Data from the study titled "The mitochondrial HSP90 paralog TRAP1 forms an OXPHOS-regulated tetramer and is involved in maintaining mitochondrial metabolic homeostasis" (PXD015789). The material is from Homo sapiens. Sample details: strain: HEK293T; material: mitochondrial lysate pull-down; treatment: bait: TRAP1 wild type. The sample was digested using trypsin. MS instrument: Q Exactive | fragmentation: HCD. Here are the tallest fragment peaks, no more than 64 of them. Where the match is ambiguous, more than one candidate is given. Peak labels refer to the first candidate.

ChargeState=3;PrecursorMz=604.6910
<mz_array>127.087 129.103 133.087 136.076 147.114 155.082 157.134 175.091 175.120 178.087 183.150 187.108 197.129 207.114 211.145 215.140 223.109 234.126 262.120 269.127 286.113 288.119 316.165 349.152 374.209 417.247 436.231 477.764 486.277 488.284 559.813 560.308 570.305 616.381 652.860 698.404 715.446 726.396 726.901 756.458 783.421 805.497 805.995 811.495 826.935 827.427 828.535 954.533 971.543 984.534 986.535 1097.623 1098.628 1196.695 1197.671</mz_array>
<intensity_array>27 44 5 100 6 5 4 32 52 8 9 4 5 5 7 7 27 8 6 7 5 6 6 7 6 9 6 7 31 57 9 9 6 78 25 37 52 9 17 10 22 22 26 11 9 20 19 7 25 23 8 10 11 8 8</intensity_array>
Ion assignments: 175.120 = y1 +R, 417.247 = y3 +LE, 488.284 = y4 +A, 616.381 = y5 +K, 715.446 = y6 +V, 828.535 = y7 +L, 805.497 = y14^2+, 436.231 = b8^2+, 984.534 = b9 +L, 1097.623 = b10 +L, 1196.695 = b11 +V, 698.404 = b13^2+ +KA, 811.495 = y7-NH3, 175.091 = a2, 805.995 = y14^2+ M+1, 1098.628 = b10 M+1
ID: AMVGRLNELLVKALER
Confidence: near certain, 99%
Modified residues: none; Chemical formula: C79H142N24O22S; Precursor error: +3.3 ppm; Explained intensity: 46%